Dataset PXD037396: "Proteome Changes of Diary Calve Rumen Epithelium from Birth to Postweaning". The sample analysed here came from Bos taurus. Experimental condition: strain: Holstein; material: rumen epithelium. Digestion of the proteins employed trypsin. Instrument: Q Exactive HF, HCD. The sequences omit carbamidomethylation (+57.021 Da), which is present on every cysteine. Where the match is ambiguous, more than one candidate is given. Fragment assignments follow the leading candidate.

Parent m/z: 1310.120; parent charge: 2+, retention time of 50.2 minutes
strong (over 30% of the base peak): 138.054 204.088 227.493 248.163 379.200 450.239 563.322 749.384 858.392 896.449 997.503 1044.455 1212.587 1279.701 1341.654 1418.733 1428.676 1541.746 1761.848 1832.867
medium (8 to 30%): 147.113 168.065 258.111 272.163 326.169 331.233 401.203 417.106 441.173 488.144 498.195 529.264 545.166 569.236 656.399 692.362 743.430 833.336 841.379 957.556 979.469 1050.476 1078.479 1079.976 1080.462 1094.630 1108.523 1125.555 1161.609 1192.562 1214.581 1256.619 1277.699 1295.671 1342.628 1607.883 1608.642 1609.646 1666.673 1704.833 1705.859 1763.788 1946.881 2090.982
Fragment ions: 147.113 -> y1 | 248.163 -> y2 | 379.200 -> y3 | 450.239 -> y4 | 563.322 -> y5 | 692.362 -> y6 | 749.384 -> y7 | 896.449 -> y8 | 997.503 -> y9 | 1125.555 -> y10 | 1212.587 -> y11 | 1341.654 -> y12 | 1428.676 -> y13 | 1541.746 -> y14 | 1704.833 -> y15 | 1761.848 -> y16 | 1832.867 -> y17 | 1946.881 -> y18 | 2090.982 -> y20 | 272.163 -> b3 | 401.203 -> b4 | 529.264 -> b5 | 858.392 -> b9 | 1078.479 -> b11 | 1108.523 -> y10-NH3 | 841.379 -> b9-NH3 | 258.111 -> int(EQ)
Assignment: TGIEQGSNAGYLSESQTFGELAMTK
Est. probability: 0.99
Other candidates: nothing close
Mods: none; Calculated monoisotopic mass: 2618.2170 Da; Matched intensity: 57%; Backbone bonds with an ion: 21 of 24; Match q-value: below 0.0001; Source protein: Trifunctional enzyme subunit alpha, mitochondrial (HADHA, Q3SZ00)